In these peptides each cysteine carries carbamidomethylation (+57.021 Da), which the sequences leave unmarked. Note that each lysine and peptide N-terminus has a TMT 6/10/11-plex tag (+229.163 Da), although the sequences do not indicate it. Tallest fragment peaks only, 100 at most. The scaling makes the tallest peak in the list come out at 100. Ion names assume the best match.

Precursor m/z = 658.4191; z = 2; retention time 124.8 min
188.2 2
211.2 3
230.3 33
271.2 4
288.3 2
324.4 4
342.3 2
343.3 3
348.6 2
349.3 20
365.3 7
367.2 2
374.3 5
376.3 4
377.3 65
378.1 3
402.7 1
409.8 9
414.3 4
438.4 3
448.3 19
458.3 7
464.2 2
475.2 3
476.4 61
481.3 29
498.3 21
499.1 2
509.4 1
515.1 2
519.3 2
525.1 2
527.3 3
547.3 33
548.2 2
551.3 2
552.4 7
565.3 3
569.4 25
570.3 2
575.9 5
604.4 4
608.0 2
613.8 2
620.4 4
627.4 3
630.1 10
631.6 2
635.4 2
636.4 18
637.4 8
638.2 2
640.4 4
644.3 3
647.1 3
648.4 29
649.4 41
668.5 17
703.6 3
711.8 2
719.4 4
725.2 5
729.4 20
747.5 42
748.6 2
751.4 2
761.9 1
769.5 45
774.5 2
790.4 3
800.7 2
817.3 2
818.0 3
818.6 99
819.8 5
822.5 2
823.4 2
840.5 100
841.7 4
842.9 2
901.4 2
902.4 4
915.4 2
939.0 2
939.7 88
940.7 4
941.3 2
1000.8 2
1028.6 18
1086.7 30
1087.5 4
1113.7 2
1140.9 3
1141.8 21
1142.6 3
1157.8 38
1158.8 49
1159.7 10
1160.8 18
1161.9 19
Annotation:
498.3	y4
569.4	y5 +A
668.5	y6 +V
769.5	y7 +T
840.5	y8 +A
939.7	y9 +V
377.3	b1 +F
476.4	b2 +V
547.3	b3 +A
648.4	b4 +T
747.5	b5 +V
818.6	b6 +A
1028.6	b8 +PL
1141.8	b9 +L
271.2	y2-17
481.3	y4-17
552.4	y5-17
751.4	y7-18
822.5	y8-18
458.3	b2-18
729.4	b5-18
349.3	a1
448.3	a2
519.3	a3
620.4	a4
649.4	p-18(2+)
548.2	b3 13C
570.3	y5 13C
748.6	b5 13C
841.7	y8 13C
940.7	y9 13C
1142.6	b9 13C
What it could be: {"FVATVAPLLR": "99%"}
Mods: only the fixed ones | Formula: C60[13C]4H107N14[15N]O14 | Theoretical neutral mass: 1314.8226 Da | Precursor mass error: +0.8 ppm | Explained intensity: 68% | Order not fixed by the main ion series: P7-L8

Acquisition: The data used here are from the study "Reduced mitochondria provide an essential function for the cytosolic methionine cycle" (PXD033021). The biological source of the sample is Paratrimastix pyriformis. Experimental condition: material: cells; tmt channels: differential centrifugation subcellular fractions (LOPIT). The digest was prepared with trypsin. Recorded with CID fragmentation (instrument: Orbitrap Fusion). Fragment tolerance: 0.5 m/z.